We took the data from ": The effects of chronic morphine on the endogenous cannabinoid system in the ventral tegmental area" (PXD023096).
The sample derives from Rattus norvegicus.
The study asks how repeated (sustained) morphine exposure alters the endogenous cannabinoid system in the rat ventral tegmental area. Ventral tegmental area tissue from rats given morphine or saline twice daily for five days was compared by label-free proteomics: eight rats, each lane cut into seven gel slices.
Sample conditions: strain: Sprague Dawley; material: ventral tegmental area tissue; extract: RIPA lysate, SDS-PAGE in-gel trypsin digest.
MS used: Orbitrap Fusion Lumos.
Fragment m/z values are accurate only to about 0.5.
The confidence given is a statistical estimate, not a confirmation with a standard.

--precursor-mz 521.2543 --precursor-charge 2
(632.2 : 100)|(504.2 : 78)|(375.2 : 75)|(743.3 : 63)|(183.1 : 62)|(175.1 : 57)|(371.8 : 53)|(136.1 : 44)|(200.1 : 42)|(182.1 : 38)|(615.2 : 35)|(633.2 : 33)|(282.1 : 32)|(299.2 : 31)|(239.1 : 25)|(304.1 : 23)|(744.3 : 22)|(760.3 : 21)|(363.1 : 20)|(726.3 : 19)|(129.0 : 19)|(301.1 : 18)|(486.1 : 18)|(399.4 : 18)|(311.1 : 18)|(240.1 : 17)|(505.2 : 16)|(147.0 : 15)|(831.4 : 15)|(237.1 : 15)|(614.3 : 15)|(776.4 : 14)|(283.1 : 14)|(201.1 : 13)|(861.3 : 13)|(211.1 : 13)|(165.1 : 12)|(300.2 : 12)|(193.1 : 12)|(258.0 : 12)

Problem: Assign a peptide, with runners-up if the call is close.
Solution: [Ammonia-loss]-QVAQQEAER
Conf.: 99%

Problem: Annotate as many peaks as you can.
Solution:
* 175.1 = y1 +R
* 304.1 = y2 +E
* 375.2 = y3 +A
* 504.2 = y4 +E
* 632.2 = y5 +Q
* 760.3 = y6 +Q
* 831.4 = y7 +A
* 211.1 = b2 +[Ammonia-loss]-QV
* 282.1 = b3 +A
* 614.3 = y5-H2O
* 193.1 = b2-H2O
* 183.1 = a2
* 505.2 = y4 isotope
* 633.2 = y5 isotope

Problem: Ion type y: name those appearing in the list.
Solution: y1, y2, y3, y4, y5, y6 and y7.

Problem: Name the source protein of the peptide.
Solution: Prohibitin 1 (Phb1, P67779), residues 187 to 195.

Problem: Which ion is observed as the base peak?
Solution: For m/z 632.2, the assignment is y5: the last 5 residues (QEAER), charge 1+.

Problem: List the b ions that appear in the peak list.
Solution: b2 and b3.